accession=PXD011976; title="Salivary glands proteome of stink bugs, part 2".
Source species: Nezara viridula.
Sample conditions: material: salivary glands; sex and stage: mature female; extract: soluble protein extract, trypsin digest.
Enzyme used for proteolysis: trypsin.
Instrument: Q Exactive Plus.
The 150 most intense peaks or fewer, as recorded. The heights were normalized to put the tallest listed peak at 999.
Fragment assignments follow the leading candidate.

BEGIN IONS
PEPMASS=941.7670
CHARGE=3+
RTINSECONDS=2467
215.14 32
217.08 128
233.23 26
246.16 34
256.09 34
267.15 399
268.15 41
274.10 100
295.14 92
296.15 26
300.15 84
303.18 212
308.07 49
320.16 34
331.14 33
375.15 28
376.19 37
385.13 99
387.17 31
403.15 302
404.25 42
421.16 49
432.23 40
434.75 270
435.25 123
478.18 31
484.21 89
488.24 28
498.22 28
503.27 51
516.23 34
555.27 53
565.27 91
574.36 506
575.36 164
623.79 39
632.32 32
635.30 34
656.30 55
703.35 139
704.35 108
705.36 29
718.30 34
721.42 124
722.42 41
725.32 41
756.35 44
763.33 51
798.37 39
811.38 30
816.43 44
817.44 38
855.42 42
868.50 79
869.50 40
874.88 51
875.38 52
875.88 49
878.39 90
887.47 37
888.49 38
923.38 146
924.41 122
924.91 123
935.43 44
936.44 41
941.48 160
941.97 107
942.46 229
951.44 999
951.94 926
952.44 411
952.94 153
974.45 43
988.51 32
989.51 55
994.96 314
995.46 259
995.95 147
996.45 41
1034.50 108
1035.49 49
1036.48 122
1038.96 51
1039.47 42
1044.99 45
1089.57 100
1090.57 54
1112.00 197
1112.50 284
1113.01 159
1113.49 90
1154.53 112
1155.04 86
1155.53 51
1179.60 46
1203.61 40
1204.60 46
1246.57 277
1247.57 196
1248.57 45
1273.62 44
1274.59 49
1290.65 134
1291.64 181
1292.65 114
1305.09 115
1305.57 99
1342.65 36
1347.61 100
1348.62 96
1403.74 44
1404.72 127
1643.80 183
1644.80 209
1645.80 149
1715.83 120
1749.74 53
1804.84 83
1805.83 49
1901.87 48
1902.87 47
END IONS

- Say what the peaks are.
  635.30: y5; 798.37: y6 +Y; 935.43: y7 +H; 1034.50: y8 +V; 1246.57: y10 +PD; 623.79: y10 2+; 1347.61: y11 +T; 1804.84: y15; 1901.87: y16 +P; 951.44: y16 2+; 994.96: y17 2+ +S; 1154.53: y20 2+ +GYV; 217.08: b2 +SE; 274.10: b3 +G; 403.15: b4 +E; 516.23: b5 +I; 1035.49: y18-H2O 2+; 256.09: b3-H2O; 385.13: b4-H2O; 498.22: b5-H2O; 718.30: b7-H2O; 375.15: a4; 488.24: a5; 300.15: int GEI; 320.16: int GYV; 656.30: int PPSC[+57.0215]LT; 936.44: y7 M+1; 951.94: y16 2+ M+1; 952.44: y16 2+ M+2; 952.94: y16 2+ M+3; 995.46: y17 2+ M+1; 995.95: y17 2+ M+2; 996.45: y17 2+ M+3; 1155.04: y20 2+ M+1; 1155.53: y20 2+ M+2; 1247.57: y10 M+1; 1248.57: y10 M+2; 1805.83: y15 M+1; 1902.87: y16 M+1

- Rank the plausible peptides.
  1. SEGEIGYVSPPSC[+57.0215]LTPDVHYEEMVK (confidence 0.99)

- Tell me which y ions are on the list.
  y5, y6, y7, y8, y10, y11, y15, y16, y17 and y20.

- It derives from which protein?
  2-hydroxyacyl-CoA lyase (NEZAVI_LOCUS13756, A0A9P0HPS9), residues 567 to 591.

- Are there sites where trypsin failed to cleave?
  It has none.

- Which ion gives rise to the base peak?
  The peak at m/z 951.44 is y16 2+: the last 16 residues (PPSCLTPDVHYEEMVK), charge 2+.